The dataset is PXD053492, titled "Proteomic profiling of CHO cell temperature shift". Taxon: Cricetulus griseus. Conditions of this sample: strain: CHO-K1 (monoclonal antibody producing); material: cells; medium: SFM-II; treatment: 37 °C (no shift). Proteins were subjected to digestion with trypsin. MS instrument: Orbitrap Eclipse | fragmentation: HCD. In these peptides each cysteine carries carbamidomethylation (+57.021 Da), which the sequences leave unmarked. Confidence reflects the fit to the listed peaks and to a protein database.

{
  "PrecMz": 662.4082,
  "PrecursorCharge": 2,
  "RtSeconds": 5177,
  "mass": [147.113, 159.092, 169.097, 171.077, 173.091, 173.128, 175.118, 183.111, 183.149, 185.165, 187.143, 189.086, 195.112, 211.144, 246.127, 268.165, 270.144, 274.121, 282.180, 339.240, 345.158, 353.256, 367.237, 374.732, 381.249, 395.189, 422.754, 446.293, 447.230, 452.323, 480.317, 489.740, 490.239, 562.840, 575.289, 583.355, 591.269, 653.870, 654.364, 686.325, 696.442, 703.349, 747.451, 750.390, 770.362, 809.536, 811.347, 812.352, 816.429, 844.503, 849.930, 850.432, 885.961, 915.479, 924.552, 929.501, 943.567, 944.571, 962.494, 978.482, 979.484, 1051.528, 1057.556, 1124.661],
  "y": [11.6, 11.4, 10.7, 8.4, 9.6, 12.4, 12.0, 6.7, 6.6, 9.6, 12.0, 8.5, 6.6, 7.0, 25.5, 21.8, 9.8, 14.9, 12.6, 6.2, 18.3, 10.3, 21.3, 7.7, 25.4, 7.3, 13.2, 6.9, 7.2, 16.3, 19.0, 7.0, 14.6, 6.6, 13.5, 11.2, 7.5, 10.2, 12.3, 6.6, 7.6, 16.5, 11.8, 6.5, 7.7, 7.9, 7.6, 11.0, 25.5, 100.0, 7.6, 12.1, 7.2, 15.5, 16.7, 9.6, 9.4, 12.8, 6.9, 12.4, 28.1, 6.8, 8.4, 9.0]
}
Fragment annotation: 844.503 [y8], 381.249 [b4], 268.165 [internal-PAV], 480.317 [b5], 452.323 [a5], 422.754 [y8++], 282.180 [b3], 175.118 [y1], 747.451 [y7], 353.256 [a4], 943.567 [y9], 211.144 [b2], 183.149 [a2]
ID: LPAVVPPPPPALR (prob. 0.99)
Modifications: none; Calculated mass: 1322.8074 Da; Precursor mass error: -4.2 ppm; Cleavages seen: 6 of 12; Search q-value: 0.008
Probable second peptide in the scan: EASIDILHSIVK, 2+, precursor 662.87. Ions: 147.113 [y1], 446.293 [y4], 583.355 [y5], 696.442 [y6], 924.552 [y8], 1124.661 [y10]